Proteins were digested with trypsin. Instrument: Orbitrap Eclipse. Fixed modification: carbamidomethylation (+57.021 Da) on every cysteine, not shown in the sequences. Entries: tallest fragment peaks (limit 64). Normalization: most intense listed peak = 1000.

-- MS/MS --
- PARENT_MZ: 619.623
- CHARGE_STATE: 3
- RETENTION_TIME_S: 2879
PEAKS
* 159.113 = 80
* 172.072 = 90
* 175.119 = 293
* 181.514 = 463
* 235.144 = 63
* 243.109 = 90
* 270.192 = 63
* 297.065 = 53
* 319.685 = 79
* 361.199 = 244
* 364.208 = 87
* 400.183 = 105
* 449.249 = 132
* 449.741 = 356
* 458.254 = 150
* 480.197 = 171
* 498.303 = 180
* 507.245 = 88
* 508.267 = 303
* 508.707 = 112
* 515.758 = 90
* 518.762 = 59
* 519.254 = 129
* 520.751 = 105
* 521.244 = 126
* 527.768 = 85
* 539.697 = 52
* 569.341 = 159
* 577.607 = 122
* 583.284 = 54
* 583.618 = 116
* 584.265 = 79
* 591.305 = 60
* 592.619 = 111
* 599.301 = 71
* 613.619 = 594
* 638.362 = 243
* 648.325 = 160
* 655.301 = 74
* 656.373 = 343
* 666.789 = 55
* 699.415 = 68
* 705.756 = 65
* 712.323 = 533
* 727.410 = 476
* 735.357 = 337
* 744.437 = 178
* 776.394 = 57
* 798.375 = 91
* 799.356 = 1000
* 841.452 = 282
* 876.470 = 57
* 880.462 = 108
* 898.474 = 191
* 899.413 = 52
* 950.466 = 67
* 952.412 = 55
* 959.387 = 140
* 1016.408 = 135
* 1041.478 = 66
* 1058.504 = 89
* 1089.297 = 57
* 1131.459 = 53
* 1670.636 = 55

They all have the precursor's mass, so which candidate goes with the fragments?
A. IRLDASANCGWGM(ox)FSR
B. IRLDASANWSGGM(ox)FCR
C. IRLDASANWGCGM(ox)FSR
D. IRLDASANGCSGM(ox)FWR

Candidate D, IRLDASANGCSGM(ox)FWR.

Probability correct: 0.99
Annotation:
172.072	int NG
175.119	y1
243.109	int ANG
270.192	b2
319.685	b6-H2O^2
361.199	y2
364.208	b7^2
400.183	y6^2
449.741	b9^2
480.197	y7^2
498.303	b4
508.267	y3
508.707	y8^2
520.751	b10-H2O^2
521.244	b10-NH3^2
569.341	b5
591.305	y4-CH4SO
613.619	p-H2O^3
638.362	b6-H2O
648.325	y5-CH4SO
655.301	y4
656.373	b6
666.789	b13-NH3^2
699.415	a7
712.323	y5
727.410	b7
735.357	y6-CH4SO
799.356	y6
841.452	b8
880.462	b9-H2O
898.474	b9
952.412	y8-CH4SO
959.387	y7
1016.408	y8
1041.478	b10-NH3
1058.504	b10